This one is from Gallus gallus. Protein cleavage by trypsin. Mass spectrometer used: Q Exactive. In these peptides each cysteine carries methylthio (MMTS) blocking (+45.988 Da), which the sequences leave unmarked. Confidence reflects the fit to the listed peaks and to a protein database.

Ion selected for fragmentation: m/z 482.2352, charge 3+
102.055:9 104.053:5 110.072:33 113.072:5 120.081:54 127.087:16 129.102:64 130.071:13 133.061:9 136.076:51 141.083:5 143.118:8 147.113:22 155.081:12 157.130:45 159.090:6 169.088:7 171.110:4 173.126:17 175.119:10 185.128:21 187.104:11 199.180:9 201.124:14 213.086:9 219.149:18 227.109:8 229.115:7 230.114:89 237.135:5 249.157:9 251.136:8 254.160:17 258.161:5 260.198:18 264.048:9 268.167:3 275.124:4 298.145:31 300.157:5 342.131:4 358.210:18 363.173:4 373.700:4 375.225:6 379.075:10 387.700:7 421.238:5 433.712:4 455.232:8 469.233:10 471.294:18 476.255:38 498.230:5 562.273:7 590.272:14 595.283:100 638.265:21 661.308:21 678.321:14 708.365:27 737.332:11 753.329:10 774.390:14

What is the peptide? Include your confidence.
PRPEDIVNCDLK
Confidence: high

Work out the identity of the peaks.
- Imm-E, 102.06
- y1-H2O, 129.10
- y1, 147.11
- b2-NH3, 237.14
- b2, 254.16
- y2, 260.20
- b5^2+, 298.15
- int. PED, 342.13
- y3, 375.23
- int. NCD, 379.08
- int. RPED, 498.23
- b5, 595.28
- y5, 638.27
- b6, 708.37
- y6, 737.33

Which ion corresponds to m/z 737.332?
That peak, m/z 737.332, is y6: the last 6 residues (VNCDLK), charge 1+.

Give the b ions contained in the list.
b2, b5 and b6.

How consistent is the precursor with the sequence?
Calc. m/z 482.2356, error -0.9 ppm.